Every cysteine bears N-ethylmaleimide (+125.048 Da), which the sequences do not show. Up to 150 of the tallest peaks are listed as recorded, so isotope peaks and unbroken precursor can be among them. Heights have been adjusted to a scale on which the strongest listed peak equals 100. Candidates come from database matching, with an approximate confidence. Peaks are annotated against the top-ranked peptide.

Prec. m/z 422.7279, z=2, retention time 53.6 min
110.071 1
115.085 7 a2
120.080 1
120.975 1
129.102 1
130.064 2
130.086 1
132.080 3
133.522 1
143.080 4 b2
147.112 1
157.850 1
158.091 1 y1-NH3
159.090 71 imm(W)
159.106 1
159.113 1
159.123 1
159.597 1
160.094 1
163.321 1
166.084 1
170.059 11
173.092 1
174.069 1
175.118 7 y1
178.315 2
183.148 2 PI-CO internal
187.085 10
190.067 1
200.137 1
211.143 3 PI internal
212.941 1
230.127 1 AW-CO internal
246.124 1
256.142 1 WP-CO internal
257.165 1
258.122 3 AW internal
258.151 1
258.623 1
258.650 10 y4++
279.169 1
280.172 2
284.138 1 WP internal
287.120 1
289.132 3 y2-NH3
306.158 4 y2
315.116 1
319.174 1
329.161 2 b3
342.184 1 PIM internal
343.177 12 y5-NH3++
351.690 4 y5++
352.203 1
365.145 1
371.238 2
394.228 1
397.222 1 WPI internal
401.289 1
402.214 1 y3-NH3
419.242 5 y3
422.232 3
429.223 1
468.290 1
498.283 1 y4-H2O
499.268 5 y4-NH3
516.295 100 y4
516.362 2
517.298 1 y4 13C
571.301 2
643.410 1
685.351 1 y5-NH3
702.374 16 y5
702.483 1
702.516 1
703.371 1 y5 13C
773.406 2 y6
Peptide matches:
#1 AAWPIMR | secure
Modified residues: none | Molecular formula: C39H61N11O8S | Matched intensity: 82% | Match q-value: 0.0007 | Observed mass: 843.441 Da | Residues the ladder does not order: none

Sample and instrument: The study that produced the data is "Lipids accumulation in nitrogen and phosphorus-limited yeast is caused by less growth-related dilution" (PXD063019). Species in the dataset: Yarrowia lipolytica and Rhodotorula toruloides. Recorded for this sample: strain: IFO0880; material: cells; method: label-free data-dependent acquisition, Orbitrap Fusion Lumos. Enzymatic digestion was performed using trypsin. Frag. method: HCD.